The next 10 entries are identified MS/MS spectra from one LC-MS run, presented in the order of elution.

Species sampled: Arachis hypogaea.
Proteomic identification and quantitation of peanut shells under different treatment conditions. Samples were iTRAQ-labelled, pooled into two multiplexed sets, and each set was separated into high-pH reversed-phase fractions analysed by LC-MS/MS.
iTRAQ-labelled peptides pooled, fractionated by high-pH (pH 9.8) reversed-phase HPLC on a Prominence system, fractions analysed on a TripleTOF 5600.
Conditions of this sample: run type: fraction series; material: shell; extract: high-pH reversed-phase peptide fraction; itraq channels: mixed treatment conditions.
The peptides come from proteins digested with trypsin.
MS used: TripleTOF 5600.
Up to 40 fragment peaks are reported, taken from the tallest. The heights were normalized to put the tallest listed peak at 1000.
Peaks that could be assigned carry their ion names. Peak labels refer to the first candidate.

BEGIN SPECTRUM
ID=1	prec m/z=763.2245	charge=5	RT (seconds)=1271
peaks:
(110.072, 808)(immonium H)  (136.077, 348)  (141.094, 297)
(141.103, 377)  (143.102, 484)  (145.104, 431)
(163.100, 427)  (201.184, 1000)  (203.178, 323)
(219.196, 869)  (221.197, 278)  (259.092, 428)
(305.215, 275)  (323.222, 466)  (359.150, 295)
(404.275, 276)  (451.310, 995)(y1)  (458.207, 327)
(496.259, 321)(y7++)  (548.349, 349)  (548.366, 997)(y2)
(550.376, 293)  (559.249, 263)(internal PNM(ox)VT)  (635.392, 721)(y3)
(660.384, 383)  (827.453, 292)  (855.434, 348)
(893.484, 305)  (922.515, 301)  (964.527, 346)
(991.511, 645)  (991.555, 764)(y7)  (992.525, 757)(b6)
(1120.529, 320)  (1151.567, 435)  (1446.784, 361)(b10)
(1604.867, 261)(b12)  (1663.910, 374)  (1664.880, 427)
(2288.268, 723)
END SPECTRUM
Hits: {"(itraq8)-ALNDHHVLLEGTLLK(itraq8)PNM(ox)VTPGSDSPK(itraq8)": "probable"}
Formula: C147[13C]21H279N44[15N]3O50S | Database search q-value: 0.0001 | Neutral mass: 3811.086 Da | Order taken from the database: A1-H6, V7-E10, G11-T12, L13-T20, P21-D24

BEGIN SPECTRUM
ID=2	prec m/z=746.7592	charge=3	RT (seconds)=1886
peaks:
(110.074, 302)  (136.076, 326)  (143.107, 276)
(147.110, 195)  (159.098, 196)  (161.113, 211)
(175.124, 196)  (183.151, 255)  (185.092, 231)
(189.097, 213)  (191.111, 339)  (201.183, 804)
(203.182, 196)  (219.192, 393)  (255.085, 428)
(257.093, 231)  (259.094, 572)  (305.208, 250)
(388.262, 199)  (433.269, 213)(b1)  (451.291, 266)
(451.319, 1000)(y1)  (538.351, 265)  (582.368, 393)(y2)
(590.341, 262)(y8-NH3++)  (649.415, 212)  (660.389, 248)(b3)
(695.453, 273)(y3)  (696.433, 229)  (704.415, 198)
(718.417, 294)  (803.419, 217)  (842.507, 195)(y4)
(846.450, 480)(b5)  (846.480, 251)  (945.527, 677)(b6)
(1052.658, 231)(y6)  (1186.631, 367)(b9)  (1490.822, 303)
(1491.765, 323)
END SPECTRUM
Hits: {"(itraq8)-QVQGEVPGSPIFIMK(itraq8)": "secure"}
Formula: C88[13C]14H168N24[15N]2O27S | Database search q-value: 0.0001 | Neutral mass: 2237.256 Da | Order taken from the database: V2-Q3, G4-E5, P7-S9, P10-I11

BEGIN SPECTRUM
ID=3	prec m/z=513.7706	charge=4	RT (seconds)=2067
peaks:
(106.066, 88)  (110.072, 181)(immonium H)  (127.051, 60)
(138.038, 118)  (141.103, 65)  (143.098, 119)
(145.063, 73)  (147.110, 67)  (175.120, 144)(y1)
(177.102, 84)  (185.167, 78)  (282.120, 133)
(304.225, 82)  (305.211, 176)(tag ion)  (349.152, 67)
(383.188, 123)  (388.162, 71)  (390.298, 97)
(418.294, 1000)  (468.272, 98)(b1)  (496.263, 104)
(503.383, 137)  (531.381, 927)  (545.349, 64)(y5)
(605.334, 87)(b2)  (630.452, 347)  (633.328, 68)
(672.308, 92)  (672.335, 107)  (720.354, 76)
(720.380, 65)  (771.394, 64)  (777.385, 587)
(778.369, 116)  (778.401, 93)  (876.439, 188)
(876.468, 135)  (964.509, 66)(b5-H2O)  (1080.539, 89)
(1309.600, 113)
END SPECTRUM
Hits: {"(itraq8)-YHLYTPAEVEAVISR": "probable"}
Formula: C87[13C]7H146N23[15N]O27 | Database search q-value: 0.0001 | Neutral mass: 2051.053 Da | Order taken from the database: L3-E10, A11-S14

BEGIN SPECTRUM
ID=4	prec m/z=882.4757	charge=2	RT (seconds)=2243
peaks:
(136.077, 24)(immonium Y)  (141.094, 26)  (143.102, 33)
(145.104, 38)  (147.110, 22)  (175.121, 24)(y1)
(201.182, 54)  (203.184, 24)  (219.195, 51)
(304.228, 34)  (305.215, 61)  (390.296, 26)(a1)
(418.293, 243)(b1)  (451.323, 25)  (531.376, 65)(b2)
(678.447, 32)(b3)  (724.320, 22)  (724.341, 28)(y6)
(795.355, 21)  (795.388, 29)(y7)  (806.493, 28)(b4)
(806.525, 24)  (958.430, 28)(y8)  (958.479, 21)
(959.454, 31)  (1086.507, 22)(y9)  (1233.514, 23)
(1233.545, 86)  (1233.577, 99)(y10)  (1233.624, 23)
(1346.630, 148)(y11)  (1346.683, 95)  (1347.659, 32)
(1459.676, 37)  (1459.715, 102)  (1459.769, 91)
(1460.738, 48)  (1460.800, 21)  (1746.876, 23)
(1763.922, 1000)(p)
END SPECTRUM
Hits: {"(itraq8)-LIFQYASFNNSR": "secure"}
Formula: C74[13C]7H122N21[15N]O22 | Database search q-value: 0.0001 | Neutral mass: 1762.937 Da | Order taken from the database: S7-S11

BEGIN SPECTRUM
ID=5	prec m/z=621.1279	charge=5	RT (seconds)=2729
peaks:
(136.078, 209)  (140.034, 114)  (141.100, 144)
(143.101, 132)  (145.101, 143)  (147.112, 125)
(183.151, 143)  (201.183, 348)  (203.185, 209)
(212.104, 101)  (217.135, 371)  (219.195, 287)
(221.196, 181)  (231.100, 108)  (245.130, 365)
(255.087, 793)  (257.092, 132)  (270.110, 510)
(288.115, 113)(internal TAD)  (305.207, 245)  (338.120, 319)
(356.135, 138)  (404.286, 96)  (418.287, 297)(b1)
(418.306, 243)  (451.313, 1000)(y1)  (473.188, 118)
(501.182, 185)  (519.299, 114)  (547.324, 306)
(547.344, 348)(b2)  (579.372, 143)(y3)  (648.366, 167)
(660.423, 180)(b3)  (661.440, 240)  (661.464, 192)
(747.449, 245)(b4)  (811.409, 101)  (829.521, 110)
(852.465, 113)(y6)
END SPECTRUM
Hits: {"(itraq8)-IELSSTSQTEINLPFITADASGAK(itraq8)": "probable"}
Formula: C122[13C]14H225N33[15N]2O46 | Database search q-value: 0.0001 | Neutral mass: 3100.603 Da | Order taken from the database: S5-A18, D19-S21, G22-A23

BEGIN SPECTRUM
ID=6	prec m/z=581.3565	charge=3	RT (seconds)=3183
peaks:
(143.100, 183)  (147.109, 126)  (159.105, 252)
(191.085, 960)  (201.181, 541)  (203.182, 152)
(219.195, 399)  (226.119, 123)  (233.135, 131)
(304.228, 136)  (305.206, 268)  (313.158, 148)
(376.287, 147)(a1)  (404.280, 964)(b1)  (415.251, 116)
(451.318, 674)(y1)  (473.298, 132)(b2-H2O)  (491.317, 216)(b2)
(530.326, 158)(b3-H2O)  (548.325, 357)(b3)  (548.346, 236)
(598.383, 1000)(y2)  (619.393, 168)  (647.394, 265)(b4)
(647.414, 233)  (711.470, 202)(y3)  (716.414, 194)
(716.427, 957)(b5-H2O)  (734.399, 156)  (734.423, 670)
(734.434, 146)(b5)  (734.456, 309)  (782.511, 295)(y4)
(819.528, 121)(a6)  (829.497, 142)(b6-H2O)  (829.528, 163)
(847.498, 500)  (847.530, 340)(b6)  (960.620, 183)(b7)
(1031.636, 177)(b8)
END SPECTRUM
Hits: {"(itraq8)-VSGVSLLALFK(itraq8)": "secure"}
Formula: C68[13C]14H140N18[15N]2O20 | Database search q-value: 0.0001 | Neutral mass: 1741.048 Da | Order taken from the database: none

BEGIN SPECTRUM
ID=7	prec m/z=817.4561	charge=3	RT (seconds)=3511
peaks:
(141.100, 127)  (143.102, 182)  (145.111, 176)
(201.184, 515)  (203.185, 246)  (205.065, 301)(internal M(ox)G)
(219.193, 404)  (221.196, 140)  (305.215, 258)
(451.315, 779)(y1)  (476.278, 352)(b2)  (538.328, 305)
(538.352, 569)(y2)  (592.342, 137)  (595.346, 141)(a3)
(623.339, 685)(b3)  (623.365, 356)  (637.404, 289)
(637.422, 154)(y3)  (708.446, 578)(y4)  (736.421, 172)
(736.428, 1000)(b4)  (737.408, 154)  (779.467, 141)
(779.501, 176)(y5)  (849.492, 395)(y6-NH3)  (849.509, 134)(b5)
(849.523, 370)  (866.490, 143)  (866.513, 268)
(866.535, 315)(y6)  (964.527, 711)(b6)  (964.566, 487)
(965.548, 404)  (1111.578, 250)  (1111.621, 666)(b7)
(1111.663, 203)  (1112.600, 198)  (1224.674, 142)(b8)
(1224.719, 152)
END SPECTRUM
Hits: {"(itraq8)-GNFLIDFLM(ox)GGVSAAVSK(itraq8)": "secure"}
Formula: C97[13C]14H180N26[15N]2O31S | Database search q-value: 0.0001 | Neutral mass: 2449.346 Da | Order taken from the database: G1-N2, M9-V12

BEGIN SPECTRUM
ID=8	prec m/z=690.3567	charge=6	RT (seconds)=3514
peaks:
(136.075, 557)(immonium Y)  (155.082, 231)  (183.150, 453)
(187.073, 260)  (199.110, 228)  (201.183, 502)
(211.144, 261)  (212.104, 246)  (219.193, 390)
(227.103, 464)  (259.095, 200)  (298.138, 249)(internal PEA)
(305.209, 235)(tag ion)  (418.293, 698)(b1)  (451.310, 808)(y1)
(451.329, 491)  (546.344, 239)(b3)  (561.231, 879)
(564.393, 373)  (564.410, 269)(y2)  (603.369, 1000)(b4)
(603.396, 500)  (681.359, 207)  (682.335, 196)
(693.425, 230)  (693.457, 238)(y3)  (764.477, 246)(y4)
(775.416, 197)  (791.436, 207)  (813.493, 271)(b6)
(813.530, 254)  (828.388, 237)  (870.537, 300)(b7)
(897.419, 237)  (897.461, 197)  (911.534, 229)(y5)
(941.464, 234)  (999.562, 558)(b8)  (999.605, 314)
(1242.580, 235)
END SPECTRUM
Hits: {"(itraq8)-IAGGPLGEVTDPLYPGGSFDPLGLADDPEAFAELK(itraq8)": "probable"}
Formula: C175[13C]14H290N42[15N]2O59 | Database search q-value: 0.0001 | From protein: Chlorophyll a-b binding protein, chloroplastic (Ahy_A05g021819, A0A445CYP2) | Taxon: Arachis hypogaea | Neutral mass: 4136.097 Da | Order taken from the database: A2-G3, P5-L6, V9-A30

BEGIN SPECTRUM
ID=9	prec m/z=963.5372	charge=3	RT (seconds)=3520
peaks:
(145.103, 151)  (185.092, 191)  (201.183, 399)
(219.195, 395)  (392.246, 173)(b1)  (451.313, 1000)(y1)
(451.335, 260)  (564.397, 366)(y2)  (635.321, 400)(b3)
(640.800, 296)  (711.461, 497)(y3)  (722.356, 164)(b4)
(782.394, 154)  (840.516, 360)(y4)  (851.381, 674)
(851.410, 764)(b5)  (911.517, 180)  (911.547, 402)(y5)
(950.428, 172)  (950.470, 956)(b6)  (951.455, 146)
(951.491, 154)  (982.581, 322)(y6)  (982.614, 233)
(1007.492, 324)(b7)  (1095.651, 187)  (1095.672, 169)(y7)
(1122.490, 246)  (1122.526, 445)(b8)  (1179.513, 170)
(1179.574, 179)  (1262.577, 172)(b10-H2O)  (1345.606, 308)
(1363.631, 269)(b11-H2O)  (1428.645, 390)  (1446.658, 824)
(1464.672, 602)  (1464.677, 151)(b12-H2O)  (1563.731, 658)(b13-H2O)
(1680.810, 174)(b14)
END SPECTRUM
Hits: {"(itraq8)-SQDSEVGDGTTTVVLLAAEFLK(itraq8)": "secure"}
Formula: C113[13C]14H210N30[15N]2O43 | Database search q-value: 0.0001 | Neutral mass: 2887.590 Da | Order taken from the database: Q2-D3, G9-V14

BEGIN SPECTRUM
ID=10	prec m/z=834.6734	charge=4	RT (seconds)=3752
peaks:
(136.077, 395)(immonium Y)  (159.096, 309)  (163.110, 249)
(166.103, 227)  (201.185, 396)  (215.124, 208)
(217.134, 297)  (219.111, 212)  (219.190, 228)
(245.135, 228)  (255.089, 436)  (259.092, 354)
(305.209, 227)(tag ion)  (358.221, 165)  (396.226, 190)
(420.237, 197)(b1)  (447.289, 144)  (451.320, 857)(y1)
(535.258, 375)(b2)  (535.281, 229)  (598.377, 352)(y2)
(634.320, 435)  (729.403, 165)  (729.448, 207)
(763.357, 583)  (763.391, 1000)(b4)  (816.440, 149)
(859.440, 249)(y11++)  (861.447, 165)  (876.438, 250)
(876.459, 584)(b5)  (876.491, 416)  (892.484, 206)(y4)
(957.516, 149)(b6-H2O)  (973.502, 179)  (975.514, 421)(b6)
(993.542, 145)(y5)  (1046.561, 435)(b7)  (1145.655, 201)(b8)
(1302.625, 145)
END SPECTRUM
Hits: {"(itraq8)-DDVELVAVNDPFITTDYMTYMFK(itraq8)": "secure"}
Formula: C138[13C]14H231N31[15N]2O46S2 | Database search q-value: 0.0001 | Neutral mass: 3334.664 Da | Order taken from the database: V3-E4, N9-F12, I13-M18, Y20-M21